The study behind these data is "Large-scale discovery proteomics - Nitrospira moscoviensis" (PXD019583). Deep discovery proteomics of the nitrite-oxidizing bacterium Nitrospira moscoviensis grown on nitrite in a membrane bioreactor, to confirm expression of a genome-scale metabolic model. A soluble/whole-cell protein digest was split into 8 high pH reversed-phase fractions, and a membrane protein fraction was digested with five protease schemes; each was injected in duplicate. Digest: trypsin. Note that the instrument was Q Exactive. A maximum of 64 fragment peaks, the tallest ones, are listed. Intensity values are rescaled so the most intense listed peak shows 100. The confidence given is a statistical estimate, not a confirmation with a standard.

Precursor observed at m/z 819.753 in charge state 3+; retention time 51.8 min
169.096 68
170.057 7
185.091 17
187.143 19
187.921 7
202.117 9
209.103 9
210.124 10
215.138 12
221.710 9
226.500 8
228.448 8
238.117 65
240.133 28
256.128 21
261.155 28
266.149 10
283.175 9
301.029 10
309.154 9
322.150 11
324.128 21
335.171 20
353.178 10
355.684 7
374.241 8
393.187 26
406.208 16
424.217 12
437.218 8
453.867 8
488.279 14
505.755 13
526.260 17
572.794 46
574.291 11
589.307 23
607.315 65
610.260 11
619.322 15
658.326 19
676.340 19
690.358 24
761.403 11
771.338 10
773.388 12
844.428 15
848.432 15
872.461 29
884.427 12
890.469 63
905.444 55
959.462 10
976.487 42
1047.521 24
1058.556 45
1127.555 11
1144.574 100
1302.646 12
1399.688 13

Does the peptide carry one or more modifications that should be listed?
No, nothing to report.

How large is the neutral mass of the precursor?
It comes to 2456.237 Da, via (m/z − 1.00728) × 3.

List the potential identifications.
LTPSHAPSVPAPSAPAAGSAAMNINK
Est. probability: 99%

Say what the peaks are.
AP internal at 169.096, PS internal at 185.091, a2 at 187.143, HA internal at 209.103, b2 at 215.138, APS-H2O internal at 238.117, APA internal at 240.133, APS internal at 256.128, y2 at 261.155, PAP internal at 266.149, PSH internal at 322.150, PAPS internal at 353.178, y3 at 374.241, PSHA internal at 393.187, PAPSA internal at 424.217, y4 at 488.279, y12 2+ at 572.794, b6-H2O at 589.307, b6 at 607.315, y5 at 619.322, y6 at 690.358, y7 at 761.403, b8-H2O at 773.388, y8 at 848.432, b9-H2O at 872.461, b9 at 890.469, y9 at 905.444, y10-NH3 at 959.462, y10 at 976.487, y11 at 1047.521, b11 at 1058.556, y12-NH3 at 1127.555, y12 at 1144.574, y14 at 1302.646, y15 at 1399.688